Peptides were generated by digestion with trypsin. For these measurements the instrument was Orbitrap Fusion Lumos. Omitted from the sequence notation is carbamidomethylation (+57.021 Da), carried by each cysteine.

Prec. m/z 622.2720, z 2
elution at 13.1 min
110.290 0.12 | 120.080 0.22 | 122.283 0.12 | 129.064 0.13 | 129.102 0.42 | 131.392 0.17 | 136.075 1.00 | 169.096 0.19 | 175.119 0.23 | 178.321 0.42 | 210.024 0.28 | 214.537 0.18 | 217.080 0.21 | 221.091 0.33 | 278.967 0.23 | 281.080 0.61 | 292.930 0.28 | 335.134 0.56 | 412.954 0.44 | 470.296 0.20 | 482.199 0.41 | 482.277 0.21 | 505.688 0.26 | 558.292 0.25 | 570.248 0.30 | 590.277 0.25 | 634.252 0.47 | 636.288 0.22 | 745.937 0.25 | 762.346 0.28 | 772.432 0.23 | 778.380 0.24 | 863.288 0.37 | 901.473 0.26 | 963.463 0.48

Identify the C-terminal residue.
D (aspartate).

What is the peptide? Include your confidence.
1) YGNFKPAGGAM(+15.99)D 99%

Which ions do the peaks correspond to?
* 120.08 = imm(F)
* 129.06 = int(AG)
* 136.08 = imm(Y)
* 169.10 = int(PA)
* 217.08 = y2-CH4SO
* 221.09 = b2
* 281.08 = y2
* 335.13 = b3
* 482.20 = b4
* 570.25 = y7-CH4SO
* 590.28 = precursor-CH4SO++
* 634.25 = y7
* 762.35 = y8
* 778.38 = b7
* 963.46 = b10

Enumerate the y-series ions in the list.
y2, y7 and y8.

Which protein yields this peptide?
Coenzyme F420 hydrogenase subunit alpha (fruA, A0A2L1CBU4), residues 276 to 287 (other genes whose proteins hold it: 4).

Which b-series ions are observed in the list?
b2, b3, b4, b7 and b10.